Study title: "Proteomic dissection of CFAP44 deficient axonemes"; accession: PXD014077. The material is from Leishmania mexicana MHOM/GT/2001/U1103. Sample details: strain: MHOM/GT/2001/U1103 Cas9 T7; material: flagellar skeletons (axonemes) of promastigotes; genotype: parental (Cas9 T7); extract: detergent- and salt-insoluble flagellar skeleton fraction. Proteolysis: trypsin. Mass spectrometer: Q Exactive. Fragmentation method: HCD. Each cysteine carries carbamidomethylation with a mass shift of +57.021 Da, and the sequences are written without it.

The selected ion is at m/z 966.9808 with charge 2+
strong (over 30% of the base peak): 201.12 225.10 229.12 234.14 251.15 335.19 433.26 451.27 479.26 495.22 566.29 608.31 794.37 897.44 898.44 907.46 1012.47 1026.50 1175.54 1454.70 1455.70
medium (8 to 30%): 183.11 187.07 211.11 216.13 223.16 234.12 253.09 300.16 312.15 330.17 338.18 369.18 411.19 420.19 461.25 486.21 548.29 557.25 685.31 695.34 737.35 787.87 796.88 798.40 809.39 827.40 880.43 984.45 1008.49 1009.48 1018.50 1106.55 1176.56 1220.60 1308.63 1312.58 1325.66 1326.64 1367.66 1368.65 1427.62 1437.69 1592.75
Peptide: EVLHSFNAQLGELCTSK (firm)
Intensity explained: 75%
Bonds covered: 13 of 16
Source protein: PUM-HD domain-containing protein (LMXM_25_2360, E9AXX0)
Protein positions: 316-332
Measured neutral mass: 1931.947 Da
Fragment matches: 234.14: y2 +SK, 335.19: y3 +T, 495.22: y4 +C, 608.31: y5 +L, 737.35: y6 +E, 794.37: y7 +G, 907.46: y8 +L, 1106.55: y10 +AQ, 1220.60: y11 +N, 1367.66: y12 +F, 1454.70: y13 +S, 229.12: b2 +EV, 479.26: b4 +LH, 566.29: b5 +S, 827.40: b7 +FN, 898.44: b8 +A, 1026.50: b9 +Q, 1325.66: b12 +LGE, 216.13: y2-H2O, 1018.50: y9-NH3, 787.87: y14-NH3^2, 211.11: b2-H2O, 461.25: b4-H2O, 548.29: b5-H2O, 809.39: b7-H2O, 880.43: b8-H2O, 1008.49: b9-H2O, 1009.48: b9-NH3, 1308.63: b12-NH3, 201.12: a2, 451.27: a4, 187.07: internal GE, 223.16: internal LH-CO, 225.10: internal HS, 251.15: internal LH, 300.16: internal LGE, 338.18: internal LHS, 420.19: internal SFNA, 486.21: internal HSFN, 1368.65: y12 iso1, 1455.70: y13 iso1